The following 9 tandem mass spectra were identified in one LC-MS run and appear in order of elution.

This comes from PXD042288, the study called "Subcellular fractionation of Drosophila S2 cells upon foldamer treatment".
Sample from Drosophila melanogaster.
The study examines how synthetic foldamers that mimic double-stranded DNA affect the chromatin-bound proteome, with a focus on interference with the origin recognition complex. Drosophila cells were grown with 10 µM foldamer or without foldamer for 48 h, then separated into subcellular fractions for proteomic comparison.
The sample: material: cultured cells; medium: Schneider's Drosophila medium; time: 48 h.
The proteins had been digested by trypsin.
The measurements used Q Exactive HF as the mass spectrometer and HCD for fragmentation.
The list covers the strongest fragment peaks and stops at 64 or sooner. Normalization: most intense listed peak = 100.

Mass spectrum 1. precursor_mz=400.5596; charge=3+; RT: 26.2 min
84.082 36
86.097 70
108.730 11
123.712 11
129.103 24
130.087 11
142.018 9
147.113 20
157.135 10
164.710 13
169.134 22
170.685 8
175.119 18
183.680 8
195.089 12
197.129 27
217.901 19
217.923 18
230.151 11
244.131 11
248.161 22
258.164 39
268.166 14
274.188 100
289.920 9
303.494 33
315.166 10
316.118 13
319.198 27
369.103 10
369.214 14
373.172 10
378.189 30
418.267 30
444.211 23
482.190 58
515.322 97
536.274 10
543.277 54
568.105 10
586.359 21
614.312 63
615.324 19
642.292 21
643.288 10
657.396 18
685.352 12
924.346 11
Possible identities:
1. KDEAVAAPVATK, 99%
Fragment ions:
84.082 36 K-NH3 immonium
86.097 70 ?
108.730 11 ?
123.712 11 ?
129.103 24 y1-H2O
130.087 11 y1-NH3
142.018 9 ?
147.113 20 y1
157.135 10 ?
164.710 13 ?
169.134 22 int(PV-CO)
170.685 8 ?
175.119 18 ?
183.680 8 ?
195.089 12 ?
197.129 27 int(PV)
217.901 19 ?
217.923 18 ?
230.151 11 y2-H2O
244.131 11 b2
248.161 22 y2
258.164 39 y5(2+)
268.166 14 int(APV)
274.188 100 ?
289.920 9 ?
303.494 33 ?
315.166 10 ?
316.118 13 int(DEA)
319.198 27 y3
369.103 10 ?
369.214 14 int(PVAT)
373.172 10 b3
378.189 30 ?
418.267 30 y4
444.211 23 b4
482.190 58 ?
515.322 97 y5
536.274 10 ?
543.277 54 b5
568.105 10 ?
586.359 21 y6
614.312 63 b6
615.324 19 ?
642.292 21 ?
643.288 10 ?
657.396 18 y7
685.352 12 b7
924.346 11 ?

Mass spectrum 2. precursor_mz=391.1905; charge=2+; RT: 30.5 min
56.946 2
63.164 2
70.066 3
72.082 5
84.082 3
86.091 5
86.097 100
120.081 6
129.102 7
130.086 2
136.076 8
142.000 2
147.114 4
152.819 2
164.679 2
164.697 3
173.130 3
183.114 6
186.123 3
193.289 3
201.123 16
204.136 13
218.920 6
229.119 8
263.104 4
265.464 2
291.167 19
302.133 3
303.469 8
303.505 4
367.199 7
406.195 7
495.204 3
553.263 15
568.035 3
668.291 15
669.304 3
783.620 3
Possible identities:
1. LDFDSGK, 99%
Fragment ions:
56.946 2 ?
63.164 2 ?
70.066 3 ?
72.082 5 ?
84.082 3 K-NH3 immonium
86.091 5 ?
86.097 100 L/I immonium
120.081 6 F immonium
129.102 7 y1-H2O
130.086 2 y1-NH3
136.076 8 ?
142.000 2 ?
147.114 4 y1
152.819 2 ?
164.679 2 ?
164.697 3 ?
173.130 3 ?
183.114 6 ?
186.123 3 y2-H2O
193.289 3 ?
201.123 16 a2
204.136 13 y2
218.920 6 ?
229.119 8 b2
263.104 4 int(DF)
265.464 2 ?
291.167 19 y3
302.133 3 ?
303.469 8 ?
303.505 4 ?
367.199 7 ?
406.195 7 y4
495.204 3 ?
553.263 15 y5
568.035 3 ?
668.291 15 y6
669.304 3 ?
783.620 3 ?

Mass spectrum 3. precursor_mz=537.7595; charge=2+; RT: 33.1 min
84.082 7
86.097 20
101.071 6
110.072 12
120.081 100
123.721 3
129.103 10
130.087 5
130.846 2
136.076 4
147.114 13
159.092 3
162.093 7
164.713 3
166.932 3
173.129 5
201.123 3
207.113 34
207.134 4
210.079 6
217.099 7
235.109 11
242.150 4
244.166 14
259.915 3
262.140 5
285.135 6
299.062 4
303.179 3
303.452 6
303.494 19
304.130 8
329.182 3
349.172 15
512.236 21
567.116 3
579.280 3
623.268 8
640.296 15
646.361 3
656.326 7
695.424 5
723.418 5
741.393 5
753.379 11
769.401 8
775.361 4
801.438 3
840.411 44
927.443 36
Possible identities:
1. FSSLQYSDK, 99%
Fragment ions:
84.082 7 K-NH3 immonium
86.097 20 L/I immonium
101.071 6 Q immonium
110.072 12 ?
120.081 100 F immonium
123.721 3 ?
129.103 10 y1-H2O
130.087 5 y1-NH3
130.846 2 ?
136.076 4 Y immonium
147.114 13 y1
159.092 3 ?
162.093 7 ?
164.713 3 ?
166.932 3 ?
173.129 5 int(SL-CO)
201.123 3 int(SL)
207.113 34 a2
207.134 4 ?
210.079 6 ?
217.099 7 b2-H2O
235.109 11 b2
242.150 4 int(LQ)
244.166 14 ?
259.915 3 ?
262.140 5 y2
285.135 6 ?
299.062 4 ?
303.179 3 ?
303.452 6 ?
303.494 19 ?
304.130 8 b3-H2O
329.182 3 int(SLQ)
349.172 15 y3
512.236 21 y4
567.116 3 ?
579.280 3 ?
623.268 8 y5-NH3
640.296 15 y5
646.361 3 ?
656.326 7 ?
695.424 5 ?
723.418 5 ?
741.393 5 ?
753.379 11 y6
769.401 8 ?
775.361 4 ?
801.438 3 ?
840.411 44 y7
927.443 36 y8

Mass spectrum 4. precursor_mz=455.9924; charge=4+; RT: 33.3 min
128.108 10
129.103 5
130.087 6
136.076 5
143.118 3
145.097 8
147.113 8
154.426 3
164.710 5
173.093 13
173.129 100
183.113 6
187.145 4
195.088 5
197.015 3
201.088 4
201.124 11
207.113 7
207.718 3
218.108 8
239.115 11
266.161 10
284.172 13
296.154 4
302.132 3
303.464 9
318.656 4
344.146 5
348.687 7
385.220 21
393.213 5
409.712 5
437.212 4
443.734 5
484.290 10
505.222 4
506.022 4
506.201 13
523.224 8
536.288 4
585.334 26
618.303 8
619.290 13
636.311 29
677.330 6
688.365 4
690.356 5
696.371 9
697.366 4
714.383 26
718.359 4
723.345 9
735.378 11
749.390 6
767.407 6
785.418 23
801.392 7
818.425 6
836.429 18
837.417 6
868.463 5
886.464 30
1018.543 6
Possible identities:
1. SIQAHGELVTAETVTHK, 99%
Fragment ions:
128.108 10 ?
129.103 5 y1-H2O
130.087 6 y1-NH3
136.076 5 ?
143.118 3 ?
145.097 8 int(TA-CO)
147.113 8 y1
154.426 3 ?
164.710 5 ?
173.093 13 int(TA)
173.129 100 a2
183.113 6 b2-H2O
187.145 4 ?
195.088 5 int(HG)
197.015 3 ?
201.088 4 int(AE)
201.124 11 b2
207.113 7 ?
207.718 3 ?
218.108 8 ?
239.115 11 int(TH)
266.161 10 y2-H2O
284.172 13 y2
296.154 4 y8(3+)
302.132 3 int(TAE)
303.464 9 ?
318.656 4 ?
344.146 5 ?
348.687 7 y6-H2O(2+)
385.220 21 y3
393.213 5 y7(2+)
409.712 5 b8-H2O(2+)
437.212 4 int(HGEL)
443.734 5 y8(2+)
484.290 10 y4
505.222 4 ?
506.022 4 ?
506.201 13 ?
523.224 8 ?
536.288 4 ?
585.334 26 y5
618.303 8 ?
619.290 13 ?
636.311 29 ?
677.330 6 ?
688.365 4 ?
690.356 5 ?
696.371 9 y6-H2O
697.366 4 ?
714.383 26 y6
718.359 4 ?
723.345 9 b7
735.378 11 ?
749.390 6 ?
767.407 6 y7-H2O
785.418 23 y7
801.392 7 ?
818.425 6 b8-H2O
836.429 18 b8
837.417 6 ?
868.463 5 y8-H2O
886.464 30 y8
1018.543 6 b10-H2O

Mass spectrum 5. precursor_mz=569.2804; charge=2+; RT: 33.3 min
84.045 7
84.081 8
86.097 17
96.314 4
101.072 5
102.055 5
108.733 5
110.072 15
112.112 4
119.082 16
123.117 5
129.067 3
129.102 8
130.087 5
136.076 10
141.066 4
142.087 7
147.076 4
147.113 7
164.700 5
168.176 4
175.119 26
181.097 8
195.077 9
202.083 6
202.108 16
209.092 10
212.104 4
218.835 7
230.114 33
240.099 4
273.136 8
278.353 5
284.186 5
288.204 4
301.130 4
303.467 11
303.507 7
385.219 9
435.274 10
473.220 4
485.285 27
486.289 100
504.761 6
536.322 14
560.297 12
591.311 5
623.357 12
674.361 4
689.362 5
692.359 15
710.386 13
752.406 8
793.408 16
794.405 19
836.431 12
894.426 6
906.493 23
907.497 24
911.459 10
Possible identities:
1. EPSNSSTFLR, 99%
Fragment ions:
84.045 7 E-H2O immonium
84.081 8 ?
86.097 17 L/I immonium
96.314 4 ?
101.072 5 ?
102.055 5 a1
108.733 5 ?
110.072 15 ?
112.112 4 ?
119.082 16 ?
123.117 5 ?
129.067 3 ?
129.102 8 ?
130.087 5 ?
136.076 10 ?
141.066 4 ?
142.087 7 ?
147.076 4 ?
147.113 7 ?
164.700 5 ?
168.176 4 ?
175.119 26 y1
181.097 8 ?
195.077 9 ?
202.083 6 ?
202.108 16 ?
209.092 10 b2-H2O
212.104 4 ?
218.835 7 ?
230.114 33 ?
240.099 4 ?
273.136 8 ?
278.353 5 ?
284.186 5 ?
288.204 4 y2
301.130 4 ?
303.467 11 ?
303.507 7 ?
385.219 9 ?
435.274 10 y3
473.220 4 ?
485.285 27 ?
486.289 100 ?
504.761 6 y9(2+)
536.322 14 y4
560.297 12 ?
591.311 5 ?
623.357 12 y5
674.361 4 ?
689.362 5 ?
692.359 15 ?
710.386 13 y6
752.406 8 ?
793.408 16 ?
794.405 19 ?
836.431 12 ?
894.426 6 ?
906.493 23 ?
907.497 24 ?
911.459 10 y8

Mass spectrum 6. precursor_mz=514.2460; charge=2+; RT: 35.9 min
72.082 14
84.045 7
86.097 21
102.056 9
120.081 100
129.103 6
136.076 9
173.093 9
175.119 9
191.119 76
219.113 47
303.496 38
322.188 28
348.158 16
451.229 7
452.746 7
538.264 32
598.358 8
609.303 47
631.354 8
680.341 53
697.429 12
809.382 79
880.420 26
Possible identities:
1. FAEAASEFR, 99%
Fragment ions:
72.082 14 ?
84.045 7 E-H2O immonium
86.097 21 ?
102.056 9 E immonium
120.081 100 F immonium
129.103 6 ?
136.076 9 ?
173.093 9 ?
175.119 9 y1
191.119 76 a2
219.113 47 b2
303.496 38 ?
322.188 28 y2
348.158 16 b3
451.229 7 y3
452.746 7 ?
538.264 32 y4
598.358 8 ?
609.303 47 y5
631.354 8 ?
680.341 53 y6
697.429 12 ?
809.382 79 y7
880.420 26 y8

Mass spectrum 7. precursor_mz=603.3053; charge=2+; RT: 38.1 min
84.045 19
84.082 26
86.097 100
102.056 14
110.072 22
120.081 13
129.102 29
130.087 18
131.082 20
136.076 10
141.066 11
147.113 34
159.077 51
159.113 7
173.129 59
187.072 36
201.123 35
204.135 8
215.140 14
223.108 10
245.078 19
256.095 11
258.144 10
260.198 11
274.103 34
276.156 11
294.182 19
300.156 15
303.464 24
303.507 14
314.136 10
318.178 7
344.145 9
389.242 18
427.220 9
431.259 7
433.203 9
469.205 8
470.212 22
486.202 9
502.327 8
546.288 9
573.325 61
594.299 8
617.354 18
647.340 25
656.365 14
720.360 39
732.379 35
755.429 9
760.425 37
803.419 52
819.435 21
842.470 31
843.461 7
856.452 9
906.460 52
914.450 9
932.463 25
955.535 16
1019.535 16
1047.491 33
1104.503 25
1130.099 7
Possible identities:
1. GELSVM(+15.99)PSEIK, 99%
Fragment ions:
84.045 19 E-H2O immonium
84.082 26 K-NH3 immonium
86.097 100 L/I immonium
102.056 14 E immonium
110.072 22 ?
120.081 13 ?
129.102 29 y1-H2O
130.087 18 y1-NH3
131.082 20 ?
136.076 10 ?
141.066 11 ?
147.113 34 y1
159.077 51 a2
159.113 7 ?
173.129 59 ?
187.072 36 b2
201.123 35 ?
204.135 8 ?
215.140 14 ?
223.108 10 ?
245.078 19 ?
256.095 11 ?
258.144 10 ?
260.198 11 y2
274.103 34 ?
276.156 11 ?
294.182 19 ?
300.156 15 b3
303.464 24 ?
303.507 14 ?
314.136 10 int(PSE)
318.178 7 ?
344.145 9 ?
389.242 18 y3
427.220 9 int(PSEI)
431.259 7 ?
433.203 9 ?
469.205 8 ?
470.212 22 ?
486.202 9 ?
502.327 8 ?
546.288 9 ?
573.325 61 y5
594.299 8 p-H2O(2+)
617.354 18 ?
647.340 25 ?
656.365 14 y6-CH4SO
720.360 39 y6
732.379 35 ?
755.429 9 y7-CH4SO
760.425 37 ?
803.419 52 ?
819.435 21 y7
842.470 31 ?
843.461 7 ?
856.452 9 ?
906.460 52 y8
914.450 9 ?
932.463 25 ?
955.535 16 ?
1019.535 16 y9
1047.491 33 ?
1104.503 25 ?
1130.099 7 ?
Likely co-fragmented peptide: TGDEADDLLEK, charge 2, m/z 603.28; its peaks: 274.103 -> b3, 276.156 -> y2, 502.327 -> y4, 617.354 -> y5, 732.379 -> y6, 803.419 -> y7, 932.463 -> y8, 1047.491 -> y9, 1104.503 -> y10

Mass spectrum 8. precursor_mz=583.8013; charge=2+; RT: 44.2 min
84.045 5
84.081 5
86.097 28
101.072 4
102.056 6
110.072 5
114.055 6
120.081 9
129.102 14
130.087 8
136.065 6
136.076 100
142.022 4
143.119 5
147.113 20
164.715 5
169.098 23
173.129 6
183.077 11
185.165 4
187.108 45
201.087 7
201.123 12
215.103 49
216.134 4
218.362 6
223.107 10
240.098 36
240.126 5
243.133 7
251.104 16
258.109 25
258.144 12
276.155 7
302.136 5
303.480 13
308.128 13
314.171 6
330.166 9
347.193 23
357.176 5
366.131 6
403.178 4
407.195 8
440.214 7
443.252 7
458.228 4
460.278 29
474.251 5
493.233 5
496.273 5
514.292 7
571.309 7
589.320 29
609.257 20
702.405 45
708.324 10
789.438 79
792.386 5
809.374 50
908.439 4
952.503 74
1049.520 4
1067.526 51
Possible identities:
1. VDYSLELAEK, 99%
Fragment ions:
84.045 5 E-H2O immonium
84.081 5 K-NH3 immonium
86.097 28 L/I immonium
101.072 4 ?
102.056 6 E immonium
110.072 5 ?
114.055 6 ?
120.081 9 ?
129.102 14 y1-H2O
130.087 8 y1-NH3
136.065 6 ?
136.076 100 Y immonium
142.022 4 ?
143.119 5 ?
147.113 20 y1
164.715 5 ?
169.098 23 ?
173.129 6 int(SL-CO)
183.077 11 int(AE-H2O)
185.165 4 ?
187.108 45 a2
201.087 7 int(AE)
201.123 12 int(SL)
215.103 49 b2
216.134 4 ?
218.362 6 ?
223.107 10 int(YS-CO)
240.098 36 ?
240.126 5 ?
243.133 7 int(LE)
251.104 16 int(YS)
258.109 25 ?
258.144 12 y2-H2O
276.155 7 y2
302.136 5 ?
303.480 13 ?
308.128 13 ?
314.171 6 int(ELA)
330.166 9 y3-NH3
347.193 23 y3
357.176 5 ?
366.131 6 int(DYS)
403.178 4 ?
407.195 8 ?
440.214 7 ?
443.252 7 y4-NH3
458.228 4 ?
460.278 29 y4
474.251 5 ?
493.233 5 int(YSLE)
496.273 5 ?
514.292 7 ?
571.309 7 y5-H2O
589.320 29 y5
609.257 20 ?
702.405 45 y6
708.324 10 ?
789.438 79 y7
792.386 5 ?
809.374 50 ?
908.439 4 ?
952.503 74 y8
1049.520 4 y9-H2O
1067.526 51 y9

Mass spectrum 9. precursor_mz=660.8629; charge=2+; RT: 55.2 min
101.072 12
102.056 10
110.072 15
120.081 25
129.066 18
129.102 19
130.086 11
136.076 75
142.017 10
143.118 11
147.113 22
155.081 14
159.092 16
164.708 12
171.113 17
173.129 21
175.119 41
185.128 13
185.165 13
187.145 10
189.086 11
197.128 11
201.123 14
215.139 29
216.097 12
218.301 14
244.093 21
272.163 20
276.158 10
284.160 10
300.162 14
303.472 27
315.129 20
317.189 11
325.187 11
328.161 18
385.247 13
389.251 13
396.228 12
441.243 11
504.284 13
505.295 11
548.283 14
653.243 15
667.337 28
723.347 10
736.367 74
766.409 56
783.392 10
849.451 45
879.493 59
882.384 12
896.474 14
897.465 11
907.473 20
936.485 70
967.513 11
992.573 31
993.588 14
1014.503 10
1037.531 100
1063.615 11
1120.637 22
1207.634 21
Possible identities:
1. LGITSISTC[+58.0055]LVR, 90%
Fragment ions:
101.072 12 ?
102.056 10 ?
110.072 15 ?
120.081 25 ?
129.066 18 ?
129.102 19 ?
130.086 11 ?
136.076 75 ?
142.017 10 ?
143.118 11 a2
147.113 22 ?
155.081 14 ?
159.092 16 ?
164.708 12 ?
171.113 17 b2
173.129 21 ?
175.119 41 y1
185.128 13 ?
185.165 13 ?
187.145 10 ?
189.086 11 ?
197.128 11 ?
201.123 14 ?
215.139 29 ?
216.097 12 ?
218.301 14 ?
244.093 21 ?
272.163 20 int(GIT)
276.158 10 ?
284.160 10 ?
300.162 14 ?
303.472 27 ?
315.129 20 ?
317.189 11 ?
325.187 11 ?
328.161 18 ?
385.247 13 b4
389.251 13 ?
396.228 12 ?
441.243 11 ?
504.284 13 ?
505.295 11 ?
548.283 14 y4
653.243 15 ?
667.337 28 ?
723.347 10 ?
736.367 74 y6
766.409 56 ?
783.392 10 ?
849.451 45 y7
879.493 59 ?
882.384 12 ?
896.474 14 ?
897.465 11 ?
907.473 20 ?
936.485 70 y8
967.513 11 ?
992.573 31 ?
993.588 14 ?
1014.503 10 ?
1037.531 100 y9
1063.615 11 ?
1120.637 22 ?
1207.634 21 y11
Likely co-fragmented peptide: GAAGALLVYDITR, charge 2, m/z 660.37; its peaks: 129.066 -> b2, 328.161 -> b5, 389.251 -> y3, 441.243 -> b6, 766.409 -> y6, 879.493 -> y7, 992.573 -> y8, 1063.615 -> y9, 1120.637 -> y10